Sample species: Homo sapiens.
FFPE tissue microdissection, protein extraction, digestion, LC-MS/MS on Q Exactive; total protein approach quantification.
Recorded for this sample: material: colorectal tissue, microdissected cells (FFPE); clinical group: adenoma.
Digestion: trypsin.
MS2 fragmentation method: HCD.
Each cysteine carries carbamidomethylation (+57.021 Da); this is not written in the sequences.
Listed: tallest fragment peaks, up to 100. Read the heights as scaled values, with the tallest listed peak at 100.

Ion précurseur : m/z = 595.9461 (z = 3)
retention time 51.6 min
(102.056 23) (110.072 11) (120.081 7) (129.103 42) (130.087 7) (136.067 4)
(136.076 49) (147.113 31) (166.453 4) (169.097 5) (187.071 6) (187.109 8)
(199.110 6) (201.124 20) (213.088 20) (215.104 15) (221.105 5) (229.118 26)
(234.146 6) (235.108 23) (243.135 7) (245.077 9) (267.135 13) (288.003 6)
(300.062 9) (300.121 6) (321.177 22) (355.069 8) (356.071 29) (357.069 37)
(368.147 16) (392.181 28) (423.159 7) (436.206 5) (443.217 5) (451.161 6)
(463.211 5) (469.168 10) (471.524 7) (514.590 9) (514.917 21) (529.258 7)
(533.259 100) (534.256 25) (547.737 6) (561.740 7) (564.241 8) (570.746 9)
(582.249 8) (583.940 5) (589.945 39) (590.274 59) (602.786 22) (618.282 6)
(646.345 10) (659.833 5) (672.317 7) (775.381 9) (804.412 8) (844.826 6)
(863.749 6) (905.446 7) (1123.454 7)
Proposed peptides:
1. EDSHIGKDEEIPDSSK (0.99)
Formula: C73H116N20O32
Intensity explained: 54%
Bonds covered: 10 of 15
Order taken from the database: E1-D2, S3-H4, G6-E9
Labelled peaks: 147.113 -> y1 +K, 234.146 -> y2 +S, 321.177 -> y3 +S, 436.206 -> y4 +D, 533.259 -> y5 +P, 267.135 -> y5^2, 646.345 -> y6 +I, 775.381 -> y7 +E, 602.786 -> y11^2, 514.590 -> y14^3 +SHI, 245.077 -> b2 +ED, 469.168 -> b4 +SH, 582.249 -> b5 +I, 570.746 -> b10^2, 129.103 -> y1-18, 130.087 -> y1-17, 451.161 -> b4-18, 564.241 -> b5-18, 1123.454 -> b10-17, 561.740 -> b10-18^2, 618.282 -> b11-18^2, 102.056 -> a1, 589.945 -> prec-18^3, 590.274 -> prec-17^3, 213.088 -> int PD, 243.135 -> int EI, 300.121 -> int PDS, 110.072 -> H immonium